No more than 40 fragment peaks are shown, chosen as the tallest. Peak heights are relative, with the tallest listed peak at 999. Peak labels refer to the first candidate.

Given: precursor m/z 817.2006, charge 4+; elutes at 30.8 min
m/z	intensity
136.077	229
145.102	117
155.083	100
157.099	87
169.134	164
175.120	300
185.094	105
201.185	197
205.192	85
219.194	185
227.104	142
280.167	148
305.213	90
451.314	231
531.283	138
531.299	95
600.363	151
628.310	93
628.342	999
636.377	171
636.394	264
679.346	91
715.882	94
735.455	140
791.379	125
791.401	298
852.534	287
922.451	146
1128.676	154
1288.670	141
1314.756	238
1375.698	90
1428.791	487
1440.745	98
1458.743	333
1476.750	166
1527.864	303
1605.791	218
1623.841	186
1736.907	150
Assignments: y1 +K[iTRAQ8plex] = 451.314; y3 +GQ = 636.394; y4 +V = 735.455; b10 = 1288.670; b11 +S = 1375.698; b12 +T = 1476.750; b14 +FI = 1736.907; b11-H2O++ = 679.346; b12-H2O = 1458.743; b13-H2O = 1605.791; tag ion = 305.213
Candidate: [iTRAQ8plex]-SLRDEGPSAASTFIISPEPVTAVGQK[iTRAQ8plex] (strong, 90%)
Mods: an iTRAQ 8-plex tag on the N-terminus and an iTRAQ 8-plex tag on K26; Chemical formula: C130[13C]14H237N37[15N]2O46; Calculated mass: 3264.7815 Da; Error: -2.5 ppm; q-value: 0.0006; Neutral mass: 3264.773 Da; Order not fixed by the main ion series: S1-A10, F13-I14, I15-A22, G24-Q25

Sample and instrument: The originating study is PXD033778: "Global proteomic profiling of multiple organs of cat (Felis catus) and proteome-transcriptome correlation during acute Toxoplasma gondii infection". Sample organism: Felis catus. Experimental condition: time: 7 days post-infection. Enzyme: trypsin. Which instrument? TripleTOF 5600.